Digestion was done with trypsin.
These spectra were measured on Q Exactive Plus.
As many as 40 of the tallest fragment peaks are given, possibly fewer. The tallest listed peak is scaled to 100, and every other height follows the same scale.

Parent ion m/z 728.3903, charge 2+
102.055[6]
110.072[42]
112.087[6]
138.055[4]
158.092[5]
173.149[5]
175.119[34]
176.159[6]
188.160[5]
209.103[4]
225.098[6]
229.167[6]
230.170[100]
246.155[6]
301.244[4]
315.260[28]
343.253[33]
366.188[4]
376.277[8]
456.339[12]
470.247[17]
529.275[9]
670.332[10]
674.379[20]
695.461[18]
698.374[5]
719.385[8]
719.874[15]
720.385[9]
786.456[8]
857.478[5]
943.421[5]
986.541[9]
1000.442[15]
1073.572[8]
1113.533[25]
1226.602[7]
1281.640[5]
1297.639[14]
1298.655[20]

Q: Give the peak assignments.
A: E immonium 102.055 | H immonium 110.072 | R-17 immonium 112.087 | y1-17 158.092 | y1 175.119 | HA internal 209.103 | SH internal 225.098 | intact tag 230.170 | y2 246.155 | a1 315.260 | b1 343.253 | y3-17 366.188 | b2 456.339 | y4 470.247 | y6 670.332 | precursor-18^2 719.385 | precursor-17^2 719.874 | b6 786.456 | y9 943.421 | b8 986.541 | y10 1000.442 | b9 1073.572 | y11 1113.533

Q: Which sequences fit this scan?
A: (+229.16)-ILGGSEAESHAR (secure, 99%)